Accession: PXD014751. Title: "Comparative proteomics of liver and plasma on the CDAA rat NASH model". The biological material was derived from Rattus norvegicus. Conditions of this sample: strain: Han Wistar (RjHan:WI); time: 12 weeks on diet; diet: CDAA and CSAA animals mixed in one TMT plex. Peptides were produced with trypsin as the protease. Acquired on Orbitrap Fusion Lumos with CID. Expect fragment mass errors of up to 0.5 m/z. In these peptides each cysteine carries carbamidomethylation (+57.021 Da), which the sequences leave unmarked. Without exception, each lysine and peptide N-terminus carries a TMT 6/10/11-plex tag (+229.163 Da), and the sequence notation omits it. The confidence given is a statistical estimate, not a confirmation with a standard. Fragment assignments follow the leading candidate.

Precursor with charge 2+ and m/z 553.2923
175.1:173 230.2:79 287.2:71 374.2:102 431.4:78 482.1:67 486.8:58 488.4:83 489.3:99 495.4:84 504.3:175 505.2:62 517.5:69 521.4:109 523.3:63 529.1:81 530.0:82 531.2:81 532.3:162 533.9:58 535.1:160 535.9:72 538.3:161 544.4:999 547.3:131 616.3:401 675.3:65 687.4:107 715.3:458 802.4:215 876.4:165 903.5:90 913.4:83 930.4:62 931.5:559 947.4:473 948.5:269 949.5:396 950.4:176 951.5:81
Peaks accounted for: y1 = 175.1, y6 = 675.3, b1 = 287.2, b4 = 488.4, b5 = 616.3, b6 = 715.3, b7 = 802.4, b8 = 931.5, y3-NH3 = 374.2, b8-H2O = 913.4, a6 = 687.4, a8 = 903.5, precursor-H2O++ = 544.4
Top candidate: GGSGQVSER (prob. 0.99)
Chemical formula: C41[13C]4H77N14[15N]O17
Calculated monoisotopic mass: 1104.5726 Da
Mass error: -2.3 ppm
Measured neutral mass: 1104.570 Da
Cleavage: one end was not made by the enzyme